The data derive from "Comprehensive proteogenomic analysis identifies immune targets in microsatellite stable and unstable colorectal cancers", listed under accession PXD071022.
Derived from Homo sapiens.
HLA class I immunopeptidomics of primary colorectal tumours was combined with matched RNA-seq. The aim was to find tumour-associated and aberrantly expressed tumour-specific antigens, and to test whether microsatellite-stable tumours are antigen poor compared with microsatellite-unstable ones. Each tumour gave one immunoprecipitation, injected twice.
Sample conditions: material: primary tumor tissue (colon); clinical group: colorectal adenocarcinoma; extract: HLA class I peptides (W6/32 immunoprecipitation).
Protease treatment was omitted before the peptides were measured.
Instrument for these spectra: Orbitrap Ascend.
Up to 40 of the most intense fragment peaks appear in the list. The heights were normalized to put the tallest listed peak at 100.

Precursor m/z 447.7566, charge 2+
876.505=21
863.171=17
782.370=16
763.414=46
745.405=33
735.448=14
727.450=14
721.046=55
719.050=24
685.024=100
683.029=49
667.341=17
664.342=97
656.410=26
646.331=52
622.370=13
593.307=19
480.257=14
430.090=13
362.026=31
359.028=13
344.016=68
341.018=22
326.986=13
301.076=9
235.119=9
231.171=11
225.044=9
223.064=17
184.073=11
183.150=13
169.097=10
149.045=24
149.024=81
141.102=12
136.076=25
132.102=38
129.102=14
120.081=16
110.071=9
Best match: EAALHAAVI
ID confidence: about even
Other possibilities: SPHTVAAVL (less likely)
The evidence is split between these peptides.
Precursor neutral mass: 893.499 Da
Marked peaks, assuming the first:
imm H 110.07
y1 132.10
y2 231.17
b6 593.31
b7-H2O 646.33
b7 664.34
b8-H2O 745.41
b8 763.41